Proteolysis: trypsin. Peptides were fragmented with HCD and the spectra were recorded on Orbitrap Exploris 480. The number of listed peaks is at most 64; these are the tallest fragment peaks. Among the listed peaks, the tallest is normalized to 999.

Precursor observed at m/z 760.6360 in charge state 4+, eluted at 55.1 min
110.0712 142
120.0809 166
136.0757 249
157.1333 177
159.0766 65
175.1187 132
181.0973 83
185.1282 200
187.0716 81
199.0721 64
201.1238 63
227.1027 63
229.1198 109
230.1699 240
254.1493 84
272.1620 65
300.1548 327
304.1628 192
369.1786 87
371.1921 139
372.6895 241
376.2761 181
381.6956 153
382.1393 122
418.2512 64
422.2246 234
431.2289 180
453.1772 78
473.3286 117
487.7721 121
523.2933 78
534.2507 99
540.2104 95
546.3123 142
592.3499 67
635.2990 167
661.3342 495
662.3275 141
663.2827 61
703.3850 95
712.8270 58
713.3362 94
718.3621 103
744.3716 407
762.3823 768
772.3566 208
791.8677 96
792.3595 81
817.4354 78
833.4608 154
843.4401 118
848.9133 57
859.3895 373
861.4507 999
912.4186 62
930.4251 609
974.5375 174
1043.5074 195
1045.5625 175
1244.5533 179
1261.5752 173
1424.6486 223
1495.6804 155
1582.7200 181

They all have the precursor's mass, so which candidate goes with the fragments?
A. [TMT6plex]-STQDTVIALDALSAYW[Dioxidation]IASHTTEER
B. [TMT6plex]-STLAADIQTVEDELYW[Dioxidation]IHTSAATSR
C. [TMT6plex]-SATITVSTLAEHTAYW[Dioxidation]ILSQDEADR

Option A. How many b and y ions match? 21 for A, 2 for B and 2 for C.

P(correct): 90%
Matched peaks: 110.07 [immonium H]; 136.08 [immonium Y]; 157.13 [int(IA-CO)]; 159.08 [int(SA)]; 175.12 [y1]; 185.13 [int(IA)]; 187.07 [int(DA)]; 201.12 [int(TV)]; 229.12 [int(LD)]; 230.17 [cleaved tag]; 254.15 [int(ALS-H2O)]; 272.16 [int(ALS)]; 300.15 [int(ALD)]; 304.16 [y2]; 371.19 [int(ALDA)]; 382.14 [int(YW[Dioxidation])]; 418.25 [b2]; 453.18 [int(AYW[Dioxidation])]; 534.25 [y4]; 540.21 [int(SAYW[Dioxidation])]; 546.31 [b3]; 635.30 [y5]; 661.33 [b4]; 712.83 [y11++]; 744.37 [b5-H2O]; 762.38 [b5]; 772.36 [y6]; 791.87 [y13++]; 833.46 [a6]; 843.44 [b6-H2O]; 859.39 [y7]; 861.45 [b6]; 912.42 [y8-H2O]; 930.43 [y8]; 974.54 [b7]; 1043.51 [y9]; 1045.56 [b8]; 1244.55 [y10-NH3]; 1261.58 [y10]; 1424.65 [y11]; 1495.68 [y12]; 1582.72 [y13]